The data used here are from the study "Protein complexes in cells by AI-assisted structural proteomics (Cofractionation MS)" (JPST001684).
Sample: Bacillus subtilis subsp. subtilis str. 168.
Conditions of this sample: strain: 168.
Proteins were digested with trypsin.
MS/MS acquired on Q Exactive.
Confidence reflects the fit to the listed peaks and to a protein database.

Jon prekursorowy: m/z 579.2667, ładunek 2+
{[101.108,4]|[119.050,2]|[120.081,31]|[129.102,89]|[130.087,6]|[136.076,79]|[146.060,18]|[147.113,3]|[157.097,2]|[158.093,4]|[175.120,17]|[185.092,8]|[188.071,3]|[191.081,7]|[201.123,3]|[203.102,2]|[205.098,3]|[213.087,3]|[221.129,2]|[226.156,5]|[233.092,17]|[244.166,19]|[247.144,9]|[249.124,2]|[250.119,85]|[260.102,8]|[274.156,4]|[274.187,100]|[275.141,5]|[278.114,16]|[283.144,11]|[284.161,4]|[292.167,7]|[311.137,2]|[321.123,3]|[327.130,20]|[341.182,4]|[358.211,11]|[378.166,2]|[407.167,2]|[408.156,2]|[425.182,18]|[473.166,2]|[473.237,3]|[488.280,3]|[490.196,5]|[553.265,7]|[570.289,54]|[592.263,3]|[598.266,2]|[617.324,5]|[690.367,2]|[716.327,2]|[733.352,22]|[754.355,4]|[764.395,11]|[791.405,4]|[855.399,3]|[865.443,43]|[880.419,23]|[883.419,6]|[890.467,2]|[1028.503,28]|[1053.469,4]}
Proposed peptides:
  NYFYPDNPK	0.99
Chemical formula: C55H72N12O16
Monoisotopic mass: 1156.5189 Da
Precursor error: -0.1 ppm
Share of listed intensity explained: 62%
Backbone bonds with an ion: 7 of 8
Source protein: Aspartyl/glutamyl-tRNA(Asn/Gln) amidotransferase subunit B (gatB, O30509)
Protein positions: 80-88
Organism: Bacillus subtilis
Observed mass: 1156.519 Da
Fragment matches:
y1+ 147.113
y2+ 244.166
y3+ 358.211
y4+ 473.237
y5+ 570.289
y6+ 733.352
y7+ 880.419
b2+ 278.114
b3+ 425.182
y1-H2O+ 129.102
y1-NH3+ 130.087
y2-H2O+ 226.156
y3-NH3+ 341.182
y5-NH3+ 553.265
y6-NH3+ 716.327
b2-H2O+ 260.102
b3-H2O+ 407.167
b3-NH3+ 408.156
a2+ 250.119
internal PD-CO 185.092
internal PD 213.087
internal YF-CO 283.144
internal YF 311.137
internal PDN 327.130
internal YPDN 490.196
imm(K) 101.108
imm(F) 120.081
imm(Y) 136.076